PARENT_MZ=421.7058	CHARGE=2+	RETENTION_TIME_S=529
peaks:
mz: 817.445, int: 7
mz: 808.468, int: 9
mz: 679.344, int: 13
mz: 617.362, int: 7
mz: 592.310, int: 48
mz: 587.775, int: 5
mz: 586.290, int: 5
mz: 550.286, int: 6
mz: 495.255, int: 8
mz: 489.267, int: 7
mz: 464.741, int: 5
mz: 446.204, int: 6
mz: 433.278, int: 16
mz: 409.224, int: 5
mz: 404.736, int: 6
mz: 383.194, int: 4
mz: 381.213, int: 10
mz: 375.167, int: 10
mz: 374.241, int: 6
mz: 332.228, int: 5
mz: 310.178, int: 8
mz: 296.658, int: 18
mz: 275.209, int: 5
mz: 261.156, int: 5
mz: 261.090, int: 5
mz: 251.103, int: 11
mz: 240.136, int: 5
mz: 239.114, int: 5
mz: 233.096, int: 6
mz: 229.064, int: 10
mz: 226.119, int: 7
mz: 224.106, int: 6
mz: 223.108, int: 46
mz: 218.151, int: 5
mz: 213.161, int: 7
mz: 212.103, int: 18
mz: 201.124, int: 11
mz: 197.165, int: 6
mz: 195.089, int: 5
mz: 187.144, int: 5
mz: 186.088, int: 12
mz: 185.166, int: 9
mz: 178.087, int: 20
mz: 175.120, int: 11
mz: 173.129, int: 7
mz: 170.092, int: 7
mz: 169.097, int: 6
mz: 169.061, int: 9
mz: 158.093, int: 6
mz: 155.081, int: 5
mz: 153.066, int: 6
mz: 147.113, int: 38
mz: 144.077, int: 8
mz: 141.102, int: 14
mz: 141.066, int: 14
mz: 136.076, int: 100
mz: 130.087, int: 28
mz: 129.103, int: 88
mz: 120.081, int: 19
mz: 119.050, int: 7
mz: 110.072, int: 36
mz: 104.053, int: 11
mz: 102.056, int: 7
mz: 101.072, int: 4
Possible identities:
1. YSPNYAK [0.99]
Modifications: none | Monoisotopic mass: 841.3970 Da | Bonds covered: 6 of 6 | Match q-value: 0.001 | From protein: Protein FAM136A (PF3D7_0213700, O96217) | Position in protein: 103-109 | Taxon: Plasmodium falciparum | Measured neutral mass: 841.397 Da | Order not fixed by the main ion series: none
Peak identities:
129.103  y1-H2O+
130.087  y1-NH3+
136.076  imm(Y)
147.113  y1+
201.124  y2-NH3+
212.103  internal PN
218.151  y2+
223.108  a2+
233.096  b2-H2O+
251.103  b2+
296.658  y5++
375.167  internal PNY
381.213  y3+
446.204  internal PNYA
495.255  y4+
592.310  y5+
679.344  y6+

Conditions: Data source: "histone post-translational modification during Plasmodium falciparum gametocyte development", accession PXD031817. The sample was obtained from Plasmodium falciparum 3D7. Sample details: strain: 3D7; material: gametocytes; extract: acid-extracted histones, in-gel digest. The proteins had been digested by trypsin. For these measurements the instrument was Q Exactive Plus.